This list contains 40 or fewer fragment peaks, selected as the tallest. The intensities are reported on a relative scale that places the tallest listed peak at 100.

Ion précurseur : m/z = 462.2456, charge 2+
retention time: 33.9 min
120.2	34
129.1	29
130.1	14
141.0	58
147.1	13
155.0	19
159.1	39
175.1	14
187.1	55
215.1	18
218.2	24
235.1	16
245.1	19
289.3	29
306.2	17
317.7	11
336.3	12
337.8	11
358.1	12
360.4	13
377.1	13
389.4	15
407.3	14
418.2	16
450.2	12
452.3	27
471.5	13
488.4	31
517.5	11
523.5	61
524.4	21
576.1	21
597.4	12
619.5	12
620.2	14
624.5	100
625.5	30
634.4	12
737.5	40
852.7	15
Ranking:
  ADLTAYAAK 0.99
Elemental formula: C41H66N10O14; Calculated mass: 922.4760 Da; Error: +0.7 ppm; Share of listed intensity explained: 51%; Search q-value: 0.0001; Residues the ladder does not order: none
Peaks accounted for:
y(1): 147.1
y(2): 218.2
y(3): 289.3
y(4): 452.3
y(5): 523.5
y(6): 624.5
y(7): 737.5
y(8): 852.7
b(2): 187.1
y(1)-18: 129.1
a(2): 159.1
y(5) M+1: 524.4
y(6) M+1: 625.5

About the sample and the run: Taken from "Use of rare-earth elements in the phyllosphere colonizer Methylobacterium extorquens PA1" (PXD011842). Material from Methylorubrum extorquens PA1 was analysed. The sample: strain: PA1; material: bacterial cells. Proteins were proteolysed with trypsin. Which instrument and fragmentation? Orbitrap Fusion and HCD. Fragment tolerance: 0.5 m/z.